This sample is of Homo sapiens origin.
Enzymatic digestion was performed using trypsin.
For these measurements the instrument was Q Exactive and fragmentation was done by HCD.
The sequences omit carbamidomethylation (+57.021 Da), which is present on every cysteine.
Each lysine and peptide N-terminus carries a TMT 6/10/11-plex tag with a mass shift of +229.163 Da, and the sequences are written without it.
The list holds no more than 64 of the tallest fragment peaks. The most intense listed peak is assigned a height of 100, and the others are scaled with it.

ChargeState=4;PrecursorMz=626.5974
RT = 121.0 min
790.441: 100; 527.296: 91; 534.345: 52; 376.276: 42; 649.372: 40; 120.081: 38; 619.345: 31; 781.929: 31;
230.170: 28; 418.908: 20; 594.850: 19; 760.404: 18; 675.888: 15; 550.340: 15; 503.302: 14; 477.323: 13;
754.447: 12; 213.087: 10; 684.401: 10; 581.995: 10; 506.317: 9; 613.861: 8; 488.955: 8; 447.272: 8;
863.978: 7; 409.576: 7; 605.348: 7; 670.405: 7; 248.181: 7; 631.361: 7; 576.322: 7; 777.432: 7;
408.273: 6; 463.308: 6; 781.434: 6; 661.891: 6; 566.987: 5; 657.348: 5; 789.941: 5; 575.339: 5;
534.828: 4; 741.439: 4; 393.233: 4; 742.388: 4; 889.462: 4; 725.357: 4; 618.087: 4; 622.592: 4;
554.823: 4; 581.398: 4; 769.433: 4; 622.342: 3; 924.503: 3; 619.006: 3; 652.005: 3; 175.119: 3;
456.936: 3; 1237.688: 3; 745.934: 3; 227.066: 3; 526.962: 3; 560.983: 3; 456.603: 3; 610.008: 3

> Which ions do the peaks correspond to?
376.276 = y1 +K | 477.323 = y2 +T | 534.345 = y3 +G | 649.372 = y4 +D | 777.432 = y5 +Q | 924.503 = y6 +F | 534.828 = b7++ | 418.908 = b9+++ +GE | 684.401 = b10++ +L | 456.603 = b10+++ | 488.955 = b11+++ +P | 790.441 = b12++ +D | 527.296 = b12+++ | 863.978 = b13++ +F | 576.322 = b13+++ | 619.006 = b14+++ +Q | 657.348 = b15+++ +D | 631.361 = y4-H2O | 760.404 = y5-NH3 | 581.398 = b3-NH3 | 554.823 = b8-NH3++ | 1237.688 = b9-NH3 | 619.345 = b9-NH3++ | 675.888 = b10-NH3++ | 781.434 = b12-H2O++ | 781.929 = b12-NH3++ | 622.342 = p-NH3++++ | 213.087 = internal-PD | 120.081 = immonium F | 230.170 = intact tag | 456.936 = b10+++ isotope | 622.592 = p-NH3++++ isotope

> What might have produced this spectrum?
#1 RVIQEGRGELPDFQDGTK, probability 0.99

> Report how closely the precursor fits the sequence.
That is an error of +0.3 ppm, since the calculated m/z is 626.5972.